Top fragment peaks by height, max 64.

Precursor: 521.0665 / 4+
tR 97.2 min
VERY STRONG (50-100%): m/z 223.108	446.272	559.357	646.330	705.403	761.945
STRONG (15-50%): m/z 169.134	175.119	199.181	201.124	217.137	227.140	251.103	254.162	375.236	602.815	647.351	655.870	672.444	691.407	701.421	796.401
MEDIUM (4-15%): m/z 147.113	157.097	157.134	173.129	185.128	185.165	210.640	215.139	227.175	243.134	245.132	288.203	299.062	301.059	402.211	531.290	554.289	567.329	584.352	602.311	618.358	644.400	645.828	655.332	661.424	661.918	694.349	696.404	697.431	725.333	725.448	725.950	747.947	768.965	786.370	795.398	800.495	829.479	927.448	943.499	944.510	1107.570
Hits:
1. PRPPPSQLRPPSVLLATVR	very strong, 99%
Formula: C94H161N29O24 | Mass error: +4.8 ppm | Intensity explained: 39% | Taxon: Homo sapiens | Observed mass: 2080.237 Da | Residues the ladder does not order: P1-R2, L8-S12, T17-V18
Identified fragments: y1 at 175.12 | b2 at 254.16 | y3 at 375.24 | y4 at 446.27 | y5 at 559.36 | b12-NH3++ at 647.35 | b12++ at 655.87 | y12++ at 661.42 | y6 at 672.44 | b13-H2O++ at 696.40 | b13++ at 705.40 | y13++ at 725.45 | y13++ iso1 at 725.95 | b14++ at 761.95 | y14++ at 768.97

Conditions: Material from Homo sapiens was analysed. Sample conditions: material: glioblastoma cell line cells. Precursors were fragmented using HCD.